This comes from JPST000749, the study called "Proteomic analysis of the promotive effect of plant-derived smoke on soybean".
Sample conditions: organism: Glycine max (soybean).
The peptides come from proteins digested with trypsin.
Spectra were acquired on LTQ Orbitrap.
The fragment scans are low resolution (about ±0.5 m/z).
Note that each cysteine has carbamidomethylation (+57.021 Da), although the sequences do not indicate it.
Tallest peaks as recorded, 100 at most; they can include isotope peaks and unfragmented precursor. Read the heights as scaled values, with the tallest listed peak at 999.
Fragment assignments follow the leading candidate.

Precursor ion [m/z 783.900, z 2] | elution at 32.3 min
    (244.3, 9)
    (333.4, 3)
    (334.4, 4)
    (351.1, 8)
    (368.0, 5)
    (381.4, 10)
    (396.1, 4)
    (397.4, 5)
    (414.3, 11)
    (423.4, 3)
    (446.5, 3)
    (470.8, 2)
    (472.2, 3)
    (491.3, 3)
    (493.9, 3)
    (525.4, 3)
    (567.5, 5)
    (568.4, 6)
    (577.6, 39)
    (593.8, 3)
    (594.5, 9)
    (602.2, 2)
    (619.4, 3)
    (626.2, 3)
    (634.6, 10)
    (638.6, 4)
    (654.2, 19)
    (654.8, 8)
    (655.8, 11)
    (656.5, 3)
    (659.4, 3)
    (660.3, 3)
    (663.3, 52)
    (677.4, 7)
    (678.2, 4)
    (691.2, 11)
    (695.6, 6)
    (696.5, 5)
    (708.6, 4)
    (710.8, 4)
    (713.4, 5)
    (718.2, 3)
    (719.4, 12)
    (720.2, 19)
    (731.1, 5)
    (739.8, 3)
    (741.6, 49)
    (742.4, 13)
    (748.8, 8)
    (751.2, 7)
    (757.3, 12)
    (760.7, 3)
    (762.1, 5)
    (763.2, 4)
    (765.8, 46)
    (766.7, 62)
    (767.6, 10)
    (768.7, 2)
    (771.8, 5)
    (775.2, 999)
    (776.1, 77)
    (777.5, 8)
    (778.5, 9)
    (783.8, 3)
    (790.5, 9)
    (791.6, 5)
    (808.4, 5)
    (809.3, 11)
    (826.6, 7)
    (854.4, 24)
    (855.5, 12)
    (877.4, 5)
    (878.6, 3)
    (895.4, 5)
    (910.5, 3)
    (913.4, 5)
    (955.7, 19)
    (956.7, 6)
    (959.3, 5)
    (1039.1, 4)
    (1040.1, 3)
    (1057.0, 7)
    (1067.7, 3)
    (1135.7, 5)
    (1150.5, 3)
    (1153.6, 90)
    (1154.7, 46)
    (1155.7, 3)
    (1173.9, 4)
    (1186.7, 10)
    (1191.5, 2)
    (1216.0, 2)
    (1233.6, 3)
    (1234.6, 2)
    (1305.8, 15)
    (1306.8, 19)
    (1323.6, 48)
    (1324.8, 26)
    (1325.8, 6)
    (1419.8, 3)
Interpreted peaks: 741.6 -> y6, 854.4 -> y7, 1153.6 -> y10, 577.6 -> y10^2+, 663.3 -> y12^2+, 1323.6 -> b12, 775.2 -> p-H2O^2+, 742.4 -> y6 M+1, 855.5 -> y7 M+1, 1154.7 -> y10 M+1
Plausible peptides:
1. ELGNPTTLSSWHPK | confident
Intensity explained: 65%